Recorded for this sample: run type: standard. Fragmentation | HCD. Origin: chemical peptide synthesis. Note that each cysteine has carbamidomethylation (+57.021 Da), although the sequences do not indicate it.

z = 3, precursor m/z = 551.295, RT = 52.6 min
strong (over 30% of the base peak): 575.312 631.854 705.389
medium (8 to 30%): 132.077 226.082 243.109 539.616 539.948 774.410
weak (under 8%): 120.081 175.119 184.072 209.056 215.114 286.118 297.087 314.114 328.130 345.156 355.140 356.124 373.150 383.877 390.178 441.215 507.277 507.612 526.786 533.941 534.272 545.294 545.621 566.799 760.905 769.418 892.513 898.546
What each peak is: 120.081 = imm(F), 175.119 = y1+, 215.114 = a2+, 226.082 = b2-NH3+, 243.109 = b2+, 373.150 = b3-NH3+, 390.178 = b3+, 526.786 = y8++, 545.294 = prec-H2O+++, 545.621 = prec-NH3+++, 566.799 = y9-NH3++, 575.312 = y9++, 631.854 = y10++, 705.389 = y11++, 760.905 = y12-NH3++, 769.418 = y12++
Potential peptides:
#1 NQFLPNALREFFR (prob. 0.99)
Molecular formula: C77H114N22O19
Share of listed intensity explained: 72%
Bonds covered: 6 of 12
Observed mass: 1650.863 Da
Stretches of unproven order: N6-F12